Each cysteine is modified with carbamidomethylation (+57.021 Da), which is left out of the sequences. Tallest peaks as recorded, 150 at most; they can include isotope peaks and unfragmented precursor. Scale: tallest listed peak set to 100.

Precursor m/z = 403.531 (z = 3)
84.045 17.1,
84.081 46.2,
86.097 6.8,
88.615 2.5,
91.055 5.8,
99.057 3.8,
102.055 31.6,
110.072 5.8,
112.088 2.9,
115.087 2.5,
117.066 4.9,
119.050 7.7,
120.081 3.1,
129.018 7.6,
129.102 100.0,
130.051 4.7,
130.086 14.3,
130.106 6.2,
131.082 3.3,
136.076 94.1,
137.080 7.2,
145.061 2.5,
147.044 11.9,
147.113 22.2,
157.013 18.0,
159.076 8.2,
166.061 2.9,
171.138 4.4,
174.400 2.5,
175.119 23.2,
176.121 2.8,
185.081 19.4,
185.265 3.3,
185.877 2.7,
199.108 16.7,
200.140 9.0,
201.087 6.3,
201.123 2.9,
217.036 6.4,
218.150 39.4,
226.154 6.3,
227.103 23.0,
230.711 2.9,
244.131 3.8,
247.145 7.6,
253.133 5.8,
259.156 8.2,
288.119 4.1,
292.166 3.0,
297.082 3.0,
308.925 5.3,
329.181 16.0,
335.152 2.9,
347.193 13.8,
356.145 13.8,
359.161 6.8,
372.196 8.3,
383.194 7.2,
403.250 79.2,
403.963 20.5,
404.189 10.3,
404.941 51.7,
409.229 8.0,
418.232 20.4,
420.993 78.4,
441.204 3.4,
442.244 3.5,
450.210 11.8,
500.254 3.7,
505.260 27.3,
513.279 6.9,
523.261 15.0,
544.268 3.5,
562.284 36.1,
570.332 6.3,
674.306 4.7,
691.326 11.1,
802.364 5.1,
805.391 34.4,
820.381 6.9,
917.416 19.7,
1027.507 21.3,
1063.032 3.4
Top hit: YKPEEGSAEAK
Match confidence: firm, 99%
PTMs: none
Theoretical neutral mass: 1207.5721 Da
Matched intensity: 52%
Bonds covered: 9 of 10
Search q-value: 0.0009
Source protein: Pyruvate dehydrogenase E1 component (aceE, Q59637)
Location: 433-443
Organism: Pseudomonas aeruginosa
Neutral mass: 1207.571 Da
Residues the ladder does not order: P3-E4
Peak labels: 84.045 [imm E-H2O], 84.081 [imm K-NH3], 102.055 [imm E], 129.102 [y1-H2O], 130.086 [y1-NH3], 130.106 [y1-H2O 13C], 136.076 [imm Y], 137.080 [imm Y 13C], 147.113 [y1], 200.140 [y2-H2O], 201.123 [y2-NH3], 218.150 [y2], 244.131 [y5-H2O(2+)], 253.133 [y5(2+)], 288.119 [internal SAE], 292.166 [b2], 329.181 [y3-H2O], 347.193 [y3], 356.145 [internal PEE], 372.196 [b3-NH3], 418.232 [y4], 450.210 [y9-H2O(2+)], 500.254 [b4-H2O], 505.260 [y5], 523.261 [y10(2+)], 544.268 [y6-H2O], 562.284 [y6], 674.306 [y7-NH3], 691.326 [y7], 802.364 [y8-H2O], 917.416 [y9], 1027.507 [y10-H2O]

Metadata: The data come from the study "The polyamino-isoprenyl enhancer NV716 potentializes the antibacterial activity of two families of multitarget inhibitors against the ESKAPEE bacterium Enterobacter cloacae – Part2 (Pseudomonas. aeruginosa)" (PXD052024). The biological material was derived from Pseudomonas aeruginosa BWHPSA046. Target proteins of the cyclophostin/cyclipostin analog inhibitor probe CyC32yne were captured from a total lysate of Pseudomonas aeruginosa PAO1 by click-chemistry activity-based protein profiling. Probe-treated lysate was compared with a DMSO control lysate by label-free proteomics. Conditions of this sample: strain: PAO1; material: total cell lysate; extract: streptavidin enrichment of desthiobiotin-clicked proteins. Digested with trypsin. Spectrometer: Q Exactive Plus. These are deconvoluted peaks, so an ion of higher charge, the precursor included, can appear at its 1+ m/z.